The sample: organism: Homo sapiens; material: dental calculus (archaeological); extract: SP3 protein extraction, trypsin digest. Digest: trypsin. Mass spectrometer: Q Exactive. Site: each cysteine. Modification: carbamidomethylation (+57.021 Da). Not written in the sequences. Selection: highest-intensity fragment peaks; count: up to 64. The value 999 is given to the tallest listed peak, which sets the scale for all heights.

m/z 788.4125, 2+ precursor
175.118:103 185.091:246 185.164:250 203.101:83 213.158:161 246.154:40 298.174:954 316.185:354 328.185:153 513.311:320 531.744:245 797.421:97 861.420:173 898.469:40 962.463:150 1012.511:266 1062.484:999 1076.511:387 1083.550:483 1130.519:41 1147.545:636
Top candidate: TTIIANTSNM(ox)PVAAR
Estimated probability: 0.99
Not ruled out: none in contention
Mods: oxidation on M10
Molecular formula: C65H114N20O23S
Precursor mass error: +1.1 ppm
Matched intensity: 71%
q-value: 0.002
Observed mass: 1574.810 Da
Order taken from the database: S8-M10, P11-A13
Fragment ions:
- y1+, 175.118
- y2+, 246.154
- y5+, 513.311
- y8+, 861.420
- y9+, 962.463
- y10+, 1076.511
- y11+, 1147.545
- b2+, 203.101
- b3+, 316.185
- y8-CH4SO+, 797.421
- y9-CH4SO+, 898.469
- y10-CH4SO+, 1012.511
- y11-CH4SO+, 1083.550
- y11-NH3+, 1130.519
- b2-H2O+, 185.091
- b3-H2O+, 298.174